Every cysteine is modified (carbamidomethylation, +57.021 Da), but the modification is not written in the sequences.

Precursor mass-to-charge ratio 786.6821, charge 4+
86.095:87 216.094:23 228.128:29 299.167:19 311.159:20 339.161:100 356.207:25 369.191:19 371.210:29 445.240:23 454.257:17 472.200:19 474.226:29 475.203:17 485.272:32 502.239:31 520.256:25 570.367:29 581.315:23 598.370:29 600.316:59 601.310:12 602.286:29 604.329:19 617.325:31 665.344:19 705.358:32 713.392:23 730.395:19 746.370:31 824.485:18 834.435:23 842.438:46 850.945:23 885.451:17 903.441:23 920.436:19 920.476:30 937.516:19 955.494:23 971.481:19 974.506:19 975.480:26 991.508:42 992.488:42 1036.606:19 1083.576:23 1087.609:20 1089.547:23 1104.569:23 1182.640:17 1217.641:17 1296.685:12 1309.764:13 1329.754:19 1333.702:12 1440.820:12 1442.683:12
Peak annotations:
604.329 → y5
920.476 → y8 +NTT
991.508 → y9 +A
1104.569 → y10 +L
746.370 → b6
850.945 → b14²⁺
903.441 → y8-NH3
339.161 → b3-NH3
502.239 → b4-NH3
600.316 → b5-H2O
842.438 → b7-NH3
971.481 → b8-NH3
1083.576 → b9-H2O
485.272 → internal IKNE
86.095 → immonium L/I
Shortlist:
- QLNYVQLEIDIKNEIIILANTTNTELK, 60%
Measured neutral mass: 3142.699 Da

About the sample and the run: The sample comes from Homo sapiens. The proteins underwent trypsin digestion. Measurements were performed with TripleTOF 5600 as the instrument.